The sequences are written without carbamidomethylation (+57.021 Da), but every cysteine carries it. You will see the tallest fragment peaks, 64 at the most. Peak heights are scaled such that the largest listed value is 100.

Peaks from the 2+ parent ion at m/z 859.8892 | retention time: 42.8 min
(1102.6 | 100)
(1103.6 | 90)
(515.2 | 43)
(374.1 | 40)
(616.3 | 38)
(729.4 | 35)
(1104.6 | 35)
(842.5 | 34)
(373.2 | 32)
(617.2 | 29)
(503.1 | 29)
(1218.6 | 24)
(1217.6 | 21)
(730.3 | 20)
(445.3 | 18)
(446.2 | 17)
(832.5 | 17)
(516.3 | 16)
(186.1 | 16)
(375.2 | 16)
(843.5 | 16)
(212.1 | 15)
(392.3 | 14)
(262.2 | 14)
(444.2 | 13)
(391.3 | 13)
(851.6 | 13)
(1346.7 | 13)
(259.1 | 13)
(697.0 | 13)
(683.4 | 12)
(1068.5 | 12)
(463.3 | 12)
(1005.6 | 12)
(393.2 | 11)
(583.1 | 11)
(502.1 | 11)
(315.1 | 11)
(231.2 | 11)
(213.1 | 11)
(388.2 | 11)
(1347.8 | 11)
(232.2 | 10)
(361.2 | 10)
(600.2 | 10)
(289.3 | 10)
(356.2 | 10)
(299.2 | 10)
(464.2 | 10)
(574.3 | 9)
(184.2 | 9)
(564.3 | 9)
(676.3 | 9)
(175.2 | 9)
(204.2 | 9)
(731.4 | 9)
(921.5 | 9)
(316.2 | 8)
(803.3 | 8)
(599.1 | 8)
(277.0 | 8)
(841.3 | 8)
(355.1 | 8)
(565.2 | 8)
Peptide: N[Deamidated]PCQ[Deamidated]DPYILTPENR
Estimated confidence: 95%
Chemical formula: C73H111N19O27S
Theoretical neutral mass: 1717.7618 Da
Precursor error: +1.2 ppm
Share of listed intensity explained: 44%
Backbone bonds with an ion: 11 of 13
Order not shown by the fragments: N1-P2, P11-E12
Marked peaks: y9 (1102.6), y4 (515.2), y5 (616.3), y6 (729.4), y7 (842.5), b3 (373.2), b5 (617.2), y10 (1217.6), y6 iso1 (730.3), y4 iso1 (516.3), y7 iso1 (843.5), y11 (1346.7), y8 (1005.6), b4 (502.1), b2 (213.1), y11 iso1 (1347.8), b5-NH3 (600.2), y2 (289.3), b3-NH3 (356.2), y1 (175.2), b5-H2O (599.1), b3-H2O (355.1)

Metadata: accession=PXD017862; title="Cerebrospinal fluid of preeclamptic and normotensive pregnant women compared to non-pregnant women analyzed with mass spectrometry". Sample organism: Homo sapiens. The study asks whether pregnancy-related proteins in cerebrospinal fluid are associated with preeclampsia. CSF collected at spinal anesthesia from preeclamptic women, normotensive pregnant women and non-pregnant women was compared by label-free proteomics. Sample details: material: cerebrospinal fluid. Digestion protease: trypsin. MS instrument: Orbitrap Fusion Lumos | fragmentation: HCD. Expect fragment mass errors of up to 0.5 m/z.